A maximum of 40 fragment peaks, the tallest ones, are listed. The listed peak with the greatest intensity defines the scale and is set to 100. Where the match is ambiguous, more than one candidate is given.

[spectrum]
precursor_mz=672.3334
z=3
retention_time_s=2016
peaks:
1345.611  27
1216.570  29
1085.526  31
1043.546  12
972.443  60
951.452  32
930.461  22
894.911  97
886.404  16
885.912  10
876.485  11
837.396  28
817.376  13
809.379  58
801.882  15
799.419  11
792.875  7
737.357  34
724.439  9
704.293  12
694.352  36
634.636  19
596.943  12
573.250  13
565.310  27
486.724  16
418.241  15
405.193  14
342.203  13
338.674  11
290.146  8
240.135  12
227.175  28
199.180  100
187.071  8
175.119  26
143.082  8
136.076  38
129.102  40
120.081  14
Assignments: 175.12: y1+, 290.15: y2+, 418.24: y3+, 565.31: y4+, 694.35: y5+, 809.38: y6+, 405.19: y6++, 972.44: y7+, 486.72: y7++, 1085.53: y8+, 1216.57: y9+, 1345.61: y10+, 737.36: y11++, 801.88: y12++, 837.40: y13++, 894.91: y14++, 596.94: y14+++, 951.45: y15++, 634.64: y15+++, 227.18: b2+, 342.20: b3+, 799.42: b7+, 930.46: b8+, 1043.55: b9+, 338.67: y5-H2O++, 792.88: y12-H2O++, 885.91: y14-H2O++, 886.40: y14-NH3++, 199.18: a2+, 187.07: int. DA, 120.08: immonium F, 136.08: immonium Y
Possible identities: {"LLDAEKEMLYDEFKDR": "99%"}
Modified residues: none; Monoisotopic mass: 2013.9717 Da; Precursor error: +3.3 ppm; Matched intensity: 88%; Bond coverage: 15 of 15; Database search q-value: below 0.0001; Taxon: Akkermansia muciniphila; Observed mass: 2013.978 Da

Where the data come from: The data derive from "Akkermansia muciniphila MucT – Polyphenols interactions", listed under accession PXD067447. Species of origin: Akkermansia muciniphila ATCC BAA-835. Recorded for this sample: strain: MucT (ATCC BAA-835); material: cells; medium: basal medium; treatment: vehicle control; time: 21 h. Cleavage enzyme: trypsin. Fragmentation: HCD; instrument: Orbitrap Exploris 480.